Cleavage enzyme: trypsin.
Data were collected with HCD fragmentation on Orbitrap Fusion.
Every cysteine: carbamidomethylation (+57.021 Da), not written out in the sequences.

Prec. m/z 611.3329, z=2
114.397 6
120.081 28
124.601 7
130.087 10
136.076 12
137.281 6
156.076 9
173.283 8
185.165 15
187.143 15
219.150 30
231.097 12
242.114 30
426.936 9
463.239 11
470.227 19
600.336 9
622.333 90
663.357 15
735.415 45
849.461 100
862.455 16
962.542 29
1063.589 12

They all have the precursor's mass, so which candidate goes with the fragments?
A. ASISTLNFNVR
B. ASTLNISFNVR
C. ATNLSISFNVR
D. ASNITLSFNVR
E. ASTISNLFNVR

ASTLNISFNVR, labeled B. Matched b and y ions per candidate: 1 for A, 6 for B, 3 for C, 4 for D and 3 for E.

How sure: 0.99
Marked peaks: immonium F 120.081; b3-H2O+ 242.114; b5-NH3+ 470.227; b6+ 600.336; y5+ 622.333; y6+ 735.415; y7+ 849.461; y8+ 962.542; y9+ 1063.589